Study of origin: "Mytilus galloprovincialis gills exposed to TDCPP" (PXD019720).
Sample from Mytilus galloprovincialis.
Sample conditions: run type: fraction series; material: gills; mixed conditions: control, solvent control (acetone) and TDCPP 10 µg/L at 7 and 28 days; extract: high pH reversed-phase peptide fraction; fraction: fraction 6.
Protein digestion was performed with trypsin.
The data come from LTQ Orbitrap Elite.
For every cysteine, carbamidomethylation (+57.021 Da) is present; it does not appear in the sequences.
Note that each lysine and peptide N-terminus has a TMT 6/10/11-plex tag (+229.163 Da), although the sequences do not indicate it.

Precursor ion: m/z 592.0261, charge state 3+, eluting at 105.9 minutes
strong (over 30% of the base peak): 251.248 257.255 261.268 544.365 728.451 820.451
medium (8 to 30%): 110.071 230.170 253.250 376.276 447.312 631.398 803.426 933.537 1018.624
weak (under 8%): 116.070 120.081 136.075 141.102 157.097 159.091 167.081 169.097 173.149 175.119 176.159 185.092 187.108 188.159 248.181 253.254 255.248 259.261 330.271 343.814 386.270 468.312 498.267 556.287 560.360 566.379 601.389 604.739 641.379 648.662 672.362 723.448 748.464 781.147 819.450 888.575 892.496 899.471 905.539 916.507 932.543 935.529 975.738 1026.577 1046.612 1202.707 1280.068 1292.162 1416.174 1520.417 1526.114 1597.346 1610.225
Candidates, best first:
  RVYGDIIPSPAK	0.99
Modified residues: only the fixed ones | Theoretical neutral mass: 1773.0554 Da | Precursor error: +0.6 ppm | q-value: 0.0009
What each peak is:
136.075	imm Y
141.102	internal PA-CO
157.097	internal PS-CO
167.081	internal PS-H2O
169.097	internal PA
185.092	internal PS
230.170	whole tag
376.276	y(1)
386.270	b(1)
447.312	y(2)
468.312	b(2)-NH3
544.365	y(3)
631.398	y(4)
728.451	y(5)
803.426	b(5)-NH3
820.451	b(5)
905.539	a(6)
916.507	b(6)-NH3
933.537	b(6)
1018.624	a(7)
1046.612	b(7)